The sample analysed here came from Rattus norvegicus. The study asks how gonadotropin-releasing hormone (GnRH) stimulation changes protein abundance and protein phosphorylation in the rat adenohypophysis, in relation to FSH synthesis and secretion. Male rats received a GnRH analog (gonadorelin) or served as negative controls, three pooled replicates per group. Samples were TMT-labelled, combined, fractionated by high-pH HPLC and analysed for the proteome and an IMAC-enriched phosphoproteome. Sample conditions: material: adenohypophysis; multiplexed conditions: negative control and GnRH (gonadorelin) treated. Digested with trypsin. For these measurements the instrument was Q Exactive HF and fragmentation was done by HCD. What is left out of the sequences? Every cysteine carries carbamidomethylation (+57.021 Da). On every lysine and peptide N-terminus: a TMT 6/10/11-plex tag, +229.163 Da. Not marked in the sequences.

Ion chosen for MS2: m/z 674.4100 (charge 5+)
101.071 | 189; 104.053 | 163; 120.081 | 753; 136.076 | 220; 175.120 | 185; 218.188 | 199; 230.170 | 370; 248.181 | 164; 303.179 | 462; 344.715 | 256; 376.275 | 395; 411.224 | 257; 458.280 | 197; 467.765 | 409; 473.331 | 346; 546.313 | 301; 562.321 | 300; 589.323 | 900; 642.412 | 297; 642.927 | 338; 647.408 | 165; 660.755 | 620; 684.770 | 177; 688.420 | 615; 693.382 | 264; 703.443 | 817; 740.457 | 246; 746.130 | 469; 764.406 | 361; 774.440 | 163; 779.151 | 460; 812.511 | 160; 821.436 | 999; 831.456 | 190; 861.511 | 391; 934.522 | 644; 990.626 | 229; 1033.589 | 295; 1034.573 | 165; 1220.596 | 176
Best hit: TQSFQLVVQGAPELKPNEIKPK
Probability correct: 99%
Mods: only the fixed ones | Molecular formula: C143[13C]16H263N33[15N]4O41 | Calculated mass: 3367.0050 Da | Precursor error: +2.5 ppm | From protein: Basal cell adhesion molecule (Bcam, Q9ESS6) | Neutral mass: 3367.014 Da
Peak annotations: 101.071 (imm(Q)), 120.081 (imm(F)), 230.170 (intact tag), 376.275 (y1), 411.224 (internal-APEL), 473.331 (y2), 546.313 (b3), 642.412 (y7++), 660.755 (y11+++), 693.382 (b4), 703.443 (y13+++), 746.130 (y14+++), 779.151 (y15+++), 821.436 (b5), 934.522 (b6), 990.626 (y11++), 1033.589 (b7)